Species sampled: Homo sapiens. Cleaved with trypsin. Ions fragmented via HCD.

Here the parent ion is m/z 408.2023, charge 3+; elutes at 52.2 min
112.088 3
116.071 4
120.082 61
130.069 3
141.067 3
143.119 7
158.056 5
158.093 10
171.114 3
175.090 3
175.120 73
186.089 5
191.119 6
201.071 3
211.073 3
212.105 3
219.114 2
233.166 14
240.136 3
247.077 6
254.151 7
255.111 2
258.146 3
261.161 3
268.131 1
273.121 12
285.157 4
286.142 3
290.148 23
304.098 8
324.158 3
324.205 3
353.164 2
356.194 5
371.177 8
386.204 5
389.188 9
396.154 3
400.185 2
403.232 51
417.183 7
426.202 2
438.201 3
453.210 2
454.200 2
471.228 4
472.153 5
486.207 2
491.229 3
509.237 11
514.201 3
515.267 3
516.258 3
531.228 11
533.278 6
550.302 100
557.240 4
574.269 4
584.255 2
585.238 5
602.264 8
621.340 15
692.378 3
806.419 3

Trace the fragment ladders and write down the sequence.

Neutral precursor mass: 1221.585 Da, from m/z 408.2023 at charge 3+.

Reading from the C-terminal end, the y series starts at water plus a proton (19.018):
y1 175.120: +156.102 = R
y2 290.148: +115.028 = D
y3 403.232: +113.084 = L/I
y4 550.302: +147.070 = F
y5 621.340: +71.038 = A
y6 692.378: +71.038 = A
y7 806.419: +114.041 = N
End of the y ladder to MH+: 416.17 = a gap, not read here

In the b series, reading runs from the N-terminus and begins at a proton (1.007):
b2 247.077: +246.070 = possibly D + M
b3 304.098: +57.021 = G
b4 417.183: +113.085 = L/I
b5 531.228: +114.045 = N
b6 602.264: +71.036 = A

Putting the steps together: [246.070 Da]GLNAAFLDR. This is not a full sequence. Mass does not tell L from I, so L stands for either.

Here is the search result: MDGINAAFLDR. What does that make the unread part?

246.070 Da is MD, whose residues add up to 246.067.
Its calculated mass is 1221.581 Da, and the precursor gives 1221.585.

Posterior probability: 0.99
Marked peaks:
y1+: 175.120
y2+: 290.148
y3+: 403.232
y4+: 550.302
y5+: 621.340
y6+: 692.378
y7+: 806.419
b2+: 247.077
b3+: 304.098
b4+: 417.183
b5+: 531.228
b6+: 602.264
y1-NH3+: 158.093
y2-NH3+: 273.121
y3-NH3+: 386.204
y4-NH3+: 533.278
b5-NH3+: 514.201
b6-H2O+: 584.255
b6-NH3+: 585.238
a4+: 389.188
a6+: 574.269
int(GI-CO): 143.119
int(GI): 171.114
int(NA): 186.089
int(AF-CO): 191.119
int(AF): 219.114
int(FL-CO): 233.166
int(FL): 261.161
int(GIN): 285.157
int(DGI): 286.142
int(GINA): 356.194
int(DGIN): 400.185
imm. R-NH3: 112.088
imm. F: 120.082